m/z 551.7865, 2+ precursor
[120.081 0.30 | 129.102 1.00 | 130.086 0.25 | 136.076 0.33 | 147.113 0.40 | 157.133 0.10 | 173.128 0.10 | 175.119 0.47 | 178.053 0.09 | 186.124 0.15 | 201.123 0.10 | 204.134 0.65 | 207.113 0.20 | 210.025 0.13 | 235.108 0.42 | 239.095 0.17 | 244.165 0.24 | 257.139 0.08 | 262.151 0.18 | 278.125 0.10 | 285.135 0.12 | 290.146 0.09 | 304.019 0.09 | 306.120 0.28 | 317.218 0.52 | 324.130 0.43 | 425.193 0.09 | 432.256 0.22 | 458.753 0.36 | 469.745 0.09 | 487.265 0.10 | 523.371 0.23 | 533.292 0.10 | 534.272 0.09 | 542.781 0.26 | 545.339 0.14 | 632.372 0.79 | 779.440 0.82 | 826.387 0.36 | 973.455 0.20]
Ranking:
1) EGHFSIAVSR	very high, 99%
Mods: none
Formula: C48H75N15O15
Mass error: +1.6 ppm
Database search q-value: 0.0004
From protein: Zona pellucida sperm-binding protein 4 (ZP4, Q12836)
Peak annotations: 175.119 -> y_1+, 262.151 -> y_2+, 432.256 -> y_4+, 545.339 -> y_5+, 632.372 -> y_6+, 779.440 -> y_7+, 458.753 -> y_8++, 487.265 -> y_9++, 324.130 -> b_3+, 306.120 -> b_3-H2O+, 542.781 -> prec-H2O++, 173.128 -> SI-CO internal, 201.123 -> SI internal, 207.113 -> FS-CO internal, 235.108 -> FS internal, 257.139 -> HF-CO internal, 285.135 -> HF internal, 120.081 -> F immonium

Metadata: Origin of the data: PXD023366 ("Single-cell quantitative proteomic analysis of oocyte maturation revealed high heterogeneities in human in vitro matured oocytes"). The sample originates from Homo sapiens. Sample details: material: oocyte (single cell); time: metaphase II; treatment: in vivo maturation. Digestion was done with trypsin. The fragmentation method was HCD, and the measurements were made on Q Exactive HF.